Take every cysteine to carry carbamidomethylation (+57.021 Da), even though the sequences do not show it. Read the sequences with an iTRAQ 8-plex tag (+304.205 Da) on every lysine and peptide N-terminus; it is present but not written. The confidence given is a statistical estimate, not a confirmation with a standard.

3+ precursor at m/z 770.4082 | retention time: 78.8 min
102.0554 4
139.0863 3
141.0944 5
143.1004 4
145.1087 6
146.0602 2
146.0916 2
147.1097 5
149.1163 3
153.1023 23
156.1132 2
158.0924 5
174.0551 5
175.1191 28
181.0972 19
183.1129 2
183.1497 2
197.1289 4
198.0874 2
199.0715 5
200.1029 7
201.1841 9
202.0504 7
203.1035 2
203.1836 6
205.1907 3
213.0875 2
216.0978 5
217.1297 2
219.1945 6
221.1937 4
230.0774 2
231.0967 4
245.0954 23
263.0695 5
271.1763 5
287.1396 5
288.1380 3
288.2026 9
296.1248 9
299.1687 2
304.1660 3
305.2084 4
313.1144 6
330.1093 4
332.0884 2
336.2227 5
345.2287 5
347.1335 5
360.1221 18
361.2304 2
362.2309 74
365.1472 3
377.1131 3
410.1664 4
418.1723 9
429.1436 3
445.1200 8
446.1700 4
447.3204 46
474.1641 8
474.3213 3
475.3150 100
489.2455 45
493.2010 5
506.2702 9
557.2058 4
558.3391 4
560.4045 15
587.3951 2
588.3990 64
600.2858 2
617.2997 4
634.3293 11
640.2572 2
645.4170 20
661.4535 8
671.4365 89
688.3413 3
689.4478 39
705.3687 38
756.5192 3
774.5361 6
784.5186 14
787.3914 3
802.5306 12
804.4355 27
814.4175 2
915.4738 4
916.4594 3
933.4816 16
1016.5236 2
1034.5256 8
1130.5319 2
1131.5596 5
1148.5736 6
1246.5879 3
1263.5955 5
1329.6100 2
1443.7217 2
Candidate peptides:
#1 GLLTIPM(ox)DNTEVAQW(diox)LR	favoured
#2 GLLTIP(ox)MDNTEVAQW(diox)LR	outside chance
The doubt is over which residue is modified.
Protein match: Golgi brefeldin A resistant guanine nucleotide exchange factor 1 (Gbf1, F1M8X9)
Residues: 726-742
Observed mass: 2308.203 Da
Ions assigned for the first candidate:
m/z 175.1191: y1
m/z 288.2026: y2
m/z 506.2702: y3
m/z 634.3293: y4
m/z 705.3687: y5
m/z 804.4355: y6
m/z 933.4816: y7
m/z 1034.5256: y8
m/z 1148.5736: y9
m/z 1263.5955: y10
m/z 362.2309: b1
m/z 475.3150: b2
m/z 588.3990: b3
m/z 689.4478: b4
m/z 802.5306: b5
m/z 158.0924: y1-17
m/z 271.1763: y2-17
m/z 489.2455: y3-17
m/z 617.2997: y4-17
m/z 688.3413: y5-17
m/z 915.4738: y7-18
m/z 916.4594: y7-17
m/z 1016.5236: y8-18
m/z 671.4365: b4-18
m/z 784.5186: b5-18
m/z 447.3204: a2
m/z 560.4045: a3
m/z 661.4535: a4
m/z 774.5361: a5
m/z 198.0874: int(NT-18)
m/z 200.1029: int(AQ)
m/z 203.1035: int(TE-28)
m/z 213.0875: int(TE-18)
m/z 216.0978: int(NT)
m/z 230.0774: int(DN)
m/z 231.0967: int(TE)
m/z 245.0954: int(PM(ox))
m/z 263.0695: int(M(ox)D)
m/z 299.1687: int(VAQ)
m/z 347.1335: int(QW(diox))
m/z 360.1221: int(PM(ox)D)
m/z 377.1131: int(M(ox)DN)
m/z 418.1723: int(AQW(diox))
m/z 474.1641: int(PM(ox)DN)
m/z 102.0554: imm. E
m/z 305.2084: cleaved tag

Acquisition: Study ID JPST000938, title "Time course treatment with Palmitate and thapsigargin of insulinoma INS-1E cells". This one is from Rattus rattus. Sample conditions: material: INS-1E insulinoma cells; strain: INS-1E. Protease used: trypsin. These are HCD spectra acquired on LTQ Orbitrap Velos.